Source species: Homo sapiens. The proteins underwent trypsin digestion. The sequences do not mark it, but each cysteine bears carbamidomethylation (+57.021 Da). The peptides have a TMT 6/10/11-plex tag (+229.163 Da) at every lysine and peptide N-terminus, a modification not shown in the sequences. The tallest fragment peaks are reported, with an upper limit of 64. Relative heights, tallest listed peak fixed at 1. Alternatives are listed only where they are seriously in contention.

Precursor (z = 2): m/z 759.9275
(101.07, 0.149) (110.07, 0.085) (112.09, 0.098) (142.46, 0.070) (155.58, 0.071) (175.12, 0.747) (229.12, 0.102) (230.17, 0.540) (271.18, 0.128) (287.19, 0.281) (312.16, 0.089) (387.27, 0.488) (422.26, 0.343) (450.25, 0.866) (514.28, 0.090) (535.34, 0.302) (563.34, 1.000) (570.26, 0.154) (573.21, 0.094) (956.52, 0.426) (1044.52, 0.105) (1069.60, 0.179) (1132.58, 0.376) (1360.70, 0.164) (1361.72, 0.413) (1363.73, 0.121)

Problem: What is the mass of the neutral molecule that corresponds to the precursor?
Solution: 1517.840 Da, found by subtracting 1.00728 from the m/z and multiplying the difference by 2.

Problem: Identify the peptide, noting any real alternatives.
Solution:
#1 GYLPTQQDVLR [0.99]

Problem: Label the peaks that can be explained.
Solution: [(175.12, "y1"), (387.27, "y3"), (956.52, "y8"), (1069.60, "y9"), (287.19, "b1"), (450.25, "b2"), (563.34, "b3"), (1132.58, "b8"), (271.18, "y2-17"), (422.26, "a2"), (535.34, "a3"), (570.26, "int(PTQQD)"), (101.07, "Imm-Q"), (112.09, "Imm-R-17"), (230.17, "cleaved tag")]

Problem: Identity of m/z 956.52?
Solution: The ion observed at m/z 956.52 is y8. It represents the last 8 residues (PTQQDVLR), charge 1+.

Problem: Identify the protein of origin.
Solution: Guanine nucleotide-binding protein subunit alpha-11 (GNA11, P29992), residues 171 to 181.